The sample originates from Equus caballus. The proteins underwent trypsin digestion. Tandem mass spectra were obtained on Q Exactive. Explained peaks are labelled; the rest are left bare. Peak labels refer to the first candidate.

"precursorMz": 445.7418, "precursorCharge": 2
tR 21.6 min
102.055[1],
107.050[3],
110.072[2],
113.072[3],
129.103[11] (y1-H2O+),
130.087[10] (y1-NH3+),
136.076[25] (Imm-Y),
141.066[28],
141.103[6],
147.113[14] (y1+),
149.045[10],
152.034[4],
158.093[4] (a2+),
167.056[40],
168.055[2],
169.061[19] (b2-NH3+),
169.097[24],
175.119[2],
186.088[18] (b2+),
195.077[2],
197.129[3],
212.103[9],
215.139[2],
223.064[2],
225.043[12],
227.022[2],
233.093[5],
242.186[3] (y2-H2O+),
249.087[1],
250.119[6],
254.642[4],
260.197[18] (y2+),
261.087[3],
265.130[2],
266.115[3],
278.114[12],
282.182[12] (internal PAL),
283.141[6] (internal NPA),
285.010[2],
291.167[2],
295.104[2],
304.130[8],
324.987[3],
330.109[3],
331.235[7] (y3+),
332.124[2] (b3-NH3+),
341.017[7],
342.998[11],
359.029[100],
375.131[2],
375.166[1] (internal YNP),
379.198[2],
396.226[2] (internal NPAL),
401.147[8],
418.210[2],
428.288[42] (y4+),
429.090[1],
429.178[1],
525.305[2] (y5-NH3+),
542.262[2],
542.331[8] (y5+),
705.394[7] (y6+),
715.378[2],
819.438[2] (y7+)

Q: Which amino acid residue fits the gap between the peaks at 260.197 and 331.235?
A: The gap comes to 71.038. The residue that fits is alanine (A), residue mass 71.037.

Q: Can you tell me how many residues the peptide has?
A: A total of 8 residues.

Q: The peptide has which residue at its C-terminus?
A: It is lysine (K).

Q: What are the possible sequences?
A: ANYNPALK, 99%

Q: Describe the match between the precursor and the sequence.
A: Error +3.7 ppm vs. calculated m/z 445.7402.

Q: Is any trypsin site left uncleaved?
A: Missed cleavages: none.

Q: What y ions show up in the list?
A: y1, y2, y3, y4, y5, y6 and y7.